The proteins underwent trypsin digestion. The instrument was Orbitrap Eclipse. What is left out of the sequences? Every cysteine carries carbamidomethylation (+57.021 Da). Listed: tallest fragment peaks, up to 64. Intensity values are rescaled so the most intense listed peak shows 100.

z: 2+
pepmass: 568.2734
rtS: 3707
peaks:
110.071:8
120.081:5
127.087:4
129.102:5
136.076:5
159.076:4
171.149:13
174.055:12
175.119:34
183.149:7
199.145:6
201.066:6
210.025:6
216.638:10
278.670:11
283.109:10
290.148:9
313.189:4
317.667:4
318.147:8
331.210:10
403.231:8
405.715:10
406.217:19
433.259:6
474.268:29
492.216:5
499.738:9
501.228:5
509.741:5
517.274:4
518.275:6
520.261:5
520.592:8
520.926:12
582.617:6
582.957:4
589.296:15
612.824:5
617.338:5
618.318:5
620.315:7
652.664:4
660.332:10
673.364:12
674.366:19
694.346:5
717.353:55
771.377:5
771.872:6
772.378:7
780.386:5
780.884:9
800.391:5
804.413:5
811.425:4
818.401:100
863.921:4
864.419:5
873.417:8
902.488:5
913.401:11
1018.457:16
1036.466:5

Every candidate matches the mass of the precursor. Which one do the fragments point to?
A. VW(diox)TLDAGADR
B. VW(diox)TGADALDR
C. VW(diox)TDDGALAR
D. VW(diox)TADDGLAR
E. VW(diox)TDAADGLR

B; VW(diox)TGADALDR. Counting the matched b and y ions gives 6 for A, 10 for B, 5 for C, 5 for D and 5 for E.

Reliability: good, 90%
Fragment ions:
ion	m/z
y1	175.12
y2	290.15
y3	403.23
y4	474.27
y5	589.30
y6	660.33
y7	717.35
y8	818.40
y9	1036.47
b2	318.15
y8-H2O	800.39
y9-H2O	1018.46
TG internal	159.08